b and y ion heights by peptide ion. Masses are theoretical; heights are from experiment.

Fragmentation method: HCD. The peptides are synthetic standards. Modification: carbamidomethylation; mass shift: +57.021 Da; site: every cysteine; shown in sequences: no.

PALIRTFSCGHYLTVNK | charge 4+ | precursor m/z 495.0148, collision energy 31
131.081 28 y2++
147.113 420 y1
169.097 319 b2
261.156 275 y2
282.181 89 b3
360.224 70 y3
414.213 322 b11+++
437.743 100 y7++
461.272 266 y4
466.253 68 y8++
468.568 196 b12+++
506.262 149 b13+++
539.945 144 b14+++
546.269 42 y9++
552.287 58 b10++
565.959 127 y14+++
574.356 245 y5
589.785 54 y10++
603.654 743 y15+++
620.816 371 b11++
627.333 999 y16+++
702.348 127 b12++
737.419 217 y6
758.890 52 b13++
1103.567 40 b10

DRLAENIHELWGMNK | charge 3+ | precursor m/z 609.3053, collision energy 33
147.113 251 y1
261.156 229 y2
272.135 29 b2
350.175 18 b6++
385.219 18 b3
392.196 54 y3
449.218 181 y4
456.257 47 b4
475.246 500 b8++
507.745 155 y8++
539.767 983 b9++
564.287 38 y9++
585.299 154 b5
596.309 407 b10++
635.297 246 y5
689.349 92 b11++
699.342 535 b6
717.860 999 b12++
748.381 229 y6
783.380 107 b13++
812.426 617 b7
840.402 58 b14++
877.424 277 y7
949.485 101 b8
1014.483 127 y8
1078.528 54 b9
1191.612 37 b10

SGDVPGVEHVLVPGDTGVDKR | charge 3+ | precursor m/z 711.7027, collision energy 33
145.061 92 b2
175.119 114 y1
260.088 999 b3
303.214 470 y2
338.193 35 y6++
359.156 95 b4
395.706 10 y7++
418.241 20 y3
424.217 12 y8++
456.209 11 b5
472.743 386 y9++
517.309 8 y4
522.278 35 y10++
545.780 28 b11++
574.331 49 y5
675.378 182 y6
696.883 32 y13++
741.341 53 b8
761.405 9 y14++
780.389 8 b16++
790.405 43 y7
839.450 29 y16++
847.427 90 y8
878.400 17 b9
887.976 337 y17++
937.510 13 y18++
944.480 629 y9
977.469 29 b10
1043.548 87 y10
1090.553 65 b11
1156.632 139 y11
1189.621 47 b12
1255.700 46 y12
1392.759 14 y13

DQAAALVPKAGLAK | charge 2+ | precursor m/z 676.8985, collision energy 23
147.113 64 y1
218.150 49 y2
244.093 306 b2
315.130 371 b3
386.167 289 b4
388.255 21 y4
457.204 280 b5
459.293 30 y5
484.319 46 y10++
519.837 165 y11++
555.356 307 y12++
570.288 343 b6
587.388 16 y6
619.385 219 y13++
669.357 366 b7
684.440 999 y7
783.509 460 y8
896.593 497 y9
965.541 16 b10
967.630 471 y10
1038.667 231 y11
1109.704 217 y12
1135.647 36 b12
1206.684 30 b13

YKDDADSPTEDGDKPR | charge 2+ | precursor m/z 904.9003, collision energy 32
175.119 91 y1
272.172 272 y2
292.166 330 b2
400.267 956 y3
407.193 375 b3
507.746 68 y9++
522.219 238 b4
572.315 749 y5
593.257 94 b5
687.342 248 y6
701.808 84 y13++
708.284 445 b6
759.321 209 y14++
795.316 197 b7
816.385 83 y7
823.369 227 y15++
917.432 121 y8
1014.485 999 y9
1101.517 975 y10
1216.544 459 y11
1287.581 317 y12
1402.608 266 y13
1409.534 104 b13
1517.635 556 y14

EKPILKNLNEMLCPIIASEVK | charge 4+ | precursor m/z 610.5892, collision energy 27
147.113 51 y1
246.181 47 y2
428.761 354 y8++
462.256 110 y4
468.282 39 b4
475.271 64 b12+++
508.776 73 y9++
528.614 46 b13+++
533.293 439 y5
581.366 36 b5
590.340 194 b10++
646.377 999 y6
655.860 308 b11++
712.403 506 b12++
759.461 94 y7
792.418 658 b13++
856.514 525 y8
865.944 51 y15++
897.486 107 b15++
1016.544 38 y9

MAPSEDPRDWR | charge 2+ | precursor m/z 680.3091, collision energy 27
175.119 39 y1
203.085 17 b2
361.198 999 y2
365.193 563 y5++
422.707 20 y6++
476.225 11 y3
487.228 4 y7++
516.212 6 b5
579.270 189 y9++
614.789 24 y10++
631.239 84 b6
729.379 265 y5
844.406 11 y6
884.393 9 b8
999.420 694 b9
1060.481 9 y8
1157.533 18 y9
1185.499 15 b10

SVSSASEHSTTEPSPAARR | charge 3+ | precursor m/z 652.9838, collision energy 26
187.108 112 b2
274.140 46 b3
377.720 124 y7++
492.765 26 y9++
586.805 41 y11++
655.334 43 y12++
763.371 193 y14++
798.890 108 y15++
842.406 120 y16++
885.922 999 y17++
1387.597 32 b14

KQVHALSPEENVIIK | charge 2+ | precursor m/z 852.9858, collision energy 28
147.113 222 y1
260.197 265 y2
356.229 205 b3
373.281 206 y3
493.288 334 b4
560.293 53 b10++
564.325 297 b5
586.392 72 y5
617.315 637 b11++
666.849 999 b12++
675.375 161 y12++
677.409 293 b6
723.391 605 b13++
724.909 173 y13++
764.441 280 b7
779.933 341 b14++
788.938 176 y14++
844.477 220 y7
941.530 373 y8
1028.562 397 y9
1141.646 372 y10
1212.683 371 y11
1332.691 186 b12
1349.742 301 y12
1445.775 171 b13
1448.811 90 y13

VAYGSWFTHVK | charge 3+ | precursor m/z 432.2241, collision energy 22
147.113 57 y1
171.113 283 b2
242.648 6 y4++
246.181 38 y2
316.182 29 y5++
334.176 9 b3
383.240 42 y3
391.198 3 b4
409.221 40 y6++
452.737 98 y7++
478.230 7 b5
481.248 235 y8++
484.288 145 y4
562.780 999 y9++
598.298 603 y10++
631.356 215 y5
664.309 8 b6
817.436 92 y6
904.468 66 y7
961.489 178 y8
1049.484 14 b9
1124.552 3 y9